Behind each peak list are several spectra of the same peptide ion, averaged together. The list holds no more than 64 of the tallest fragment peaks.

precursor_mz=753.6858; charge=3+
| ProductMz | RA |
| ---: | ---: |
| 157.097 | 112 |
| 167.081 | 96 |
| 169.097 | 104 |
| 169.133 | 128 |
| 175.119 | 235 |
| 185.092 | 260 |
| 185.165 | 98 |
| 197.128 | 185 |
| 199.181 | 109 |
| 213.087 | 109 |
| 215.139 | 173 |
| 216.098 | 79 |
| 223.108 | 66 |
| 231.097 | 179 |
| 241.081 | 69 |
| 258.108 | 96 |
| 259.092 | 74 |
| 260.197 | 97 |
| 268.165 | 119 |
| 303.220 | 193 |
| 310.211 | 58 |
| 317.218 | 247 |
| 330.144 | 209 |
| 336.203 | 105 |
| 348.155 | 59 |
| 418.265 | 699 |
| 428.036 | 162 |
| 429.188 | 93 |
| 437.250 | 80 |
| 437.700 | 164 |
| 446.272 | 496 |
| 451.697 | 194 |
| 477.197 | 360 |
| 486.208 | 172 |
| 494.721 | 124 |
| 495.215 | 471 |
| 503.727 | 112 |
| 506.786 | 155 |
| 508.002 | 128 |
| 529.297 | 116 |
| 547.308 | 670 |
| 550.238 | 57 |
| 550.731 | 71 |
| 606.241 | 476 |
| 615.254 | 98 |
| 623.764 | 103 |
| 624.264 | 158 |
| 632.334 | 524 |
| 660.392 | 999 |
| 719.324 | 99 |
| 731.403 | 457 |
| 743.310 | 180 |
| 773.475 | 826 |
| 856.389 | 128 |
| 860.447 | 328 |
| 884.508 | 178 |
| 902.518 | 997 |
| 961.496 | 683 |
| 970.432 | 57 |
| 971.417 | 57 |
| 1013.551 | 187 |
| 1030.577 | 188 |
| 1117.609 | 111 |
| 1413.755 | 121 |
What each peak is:
- 260.197: y2+
- 317.218: y3+
- 418.265: y4+
- 547.308: y5+
- 660.392: y6+
- 773.475: y7+
- 902.518: y8+
- 1030.577: y9+
- 1117.609: y10+
- 529.297: y5-H2O+
- 884.508: y8-H2O+
- 1013.551: y9-NH3+
- 506.786: y9-H2O++
- 1413.755: y13-H3PO4+
- 157.097: PS-CO internal
- 167.081: PS-H2O internal
- 169.097: AP internal
- 185.092: PS internal
- 213.087: ET-H2O internal
- 216.098: SQ internal
- 231.097: ET internal
- 241.081: EE-H2O internal
- 258.108: QE internal
- 259.092: EE internal
- 330.144: NSQ internal
- 348.155: PSY internal
- 477.197: PSYE internal
- 606.241: PSYEE internal
- 719.324: PSYEEL internal
Interpretation: AAPSYEELS(+79.97)NSQELLETGIK (0.65) or AAPS(+79.97)YEELSNSQELLETGIK (0.20) or AAPSY(+79.97)EELSNSQELLETGIK (0.10)
These differ only in where the modification sits.
Organism: Escherichia coli

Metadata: The sample was prepared from Escherichia coli. Fragmentation by HCD.